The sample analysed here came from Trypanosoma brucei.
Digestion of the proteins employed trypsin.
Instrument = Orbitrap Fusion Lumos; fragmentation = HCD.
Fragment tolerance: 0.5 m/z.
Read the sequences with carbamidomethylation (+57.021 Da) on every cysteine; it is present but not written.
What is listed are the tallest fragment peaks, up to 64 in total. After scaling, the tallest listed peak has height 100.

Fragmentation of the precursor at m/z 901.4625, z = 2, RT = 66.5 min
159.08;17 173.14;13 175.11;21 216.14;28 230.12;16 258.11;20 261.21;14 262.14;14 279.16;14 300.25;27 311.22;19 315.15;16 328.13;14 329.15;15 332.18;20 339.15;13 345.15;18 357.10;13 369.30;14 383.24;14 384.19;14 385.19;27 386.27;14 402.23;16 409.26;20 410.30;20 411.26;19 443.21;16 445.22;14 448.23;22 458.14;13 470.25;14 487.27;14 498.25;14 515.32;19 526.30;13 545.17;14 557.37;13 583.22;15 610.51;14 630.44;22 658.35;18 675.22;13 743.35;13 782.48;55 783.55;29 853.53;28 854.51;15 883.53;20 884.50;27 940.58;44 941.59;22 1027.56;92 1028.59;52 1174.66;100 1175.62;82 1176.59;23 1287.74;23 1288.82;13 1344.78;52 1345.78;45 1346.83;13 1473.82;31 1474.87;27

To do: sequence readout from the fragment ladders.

The neutral mass is 1800.910 Da for the 2+ precursor at m/z 901.4625.

Reading from the C-terminal end, the y series starts at water plus a proton (19.018):
y1 175.11: +156.09 = R
y2 262.14: +87.03 = S
y3 409.26: +147.12 = F
y? 782.48: +373.22 = a gap (residues unknown)
y? 853.53: +71.05 = A
y? 940.58: +87.05 = S
y? 1027.56: +86.98 = S
y? 1174.66: +147.10 = F
y? 1287.74: +113.08 = L/I
y? 1344.78: +57.04 = G
y? 1473.82: +129.04 = E
What is left from the last y ion to MH+: 328.10 = a gap (residues unknown)

Beginning at a proton (1.007), read the b ions from the N-terminus:
b? 329.15: +328.14 = a gap (residues unknown)
b? 515.32: +186.17 = possibly W, or A + D, or E + G, or S + V (order not shown)

That gives <328.14>EGLFSSA<373.22>FSR; these steps do not settle the rest. Leu and Ile weigh the same, so both are written L.

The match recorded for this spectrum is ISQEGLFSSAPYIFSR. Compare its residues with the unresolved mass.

ISQ accounts for the 328.14 gap (calc. 328.175).
PYI accounts for the 373.22 gap (calc. 373.200).
Total: 1800.905 Da calculated, 1800.910 Da from the precursor.

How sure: 0.99
Assignments:
- 1174.66: y_10
- 1027.56: y_9
- 1175.62: y_10 13C
- 782.48: y_6
- 1344.78: y_12
- 1028.59: y_9 13C
- 1345.78: y_12 13C
- 940.58: y_8
- 1473.82: y_13
- 783.55: y_6 13C
- 853.53: y_7
- 1474.87: y_13 13C
- 1287.74: y_11
- 941.59: y_8 13C
- 175.11: y_1
- 409.26: y_3
- 515.32: b_5
- 311.22: b_3-H2O
- 854.51: y_7 13C
- 329.15: b_3
- 487.27: a_5
- 262.14: y_2
- 498.25: b_5-NH3
- 1288.82: y_11 13C
- 173.14: a_2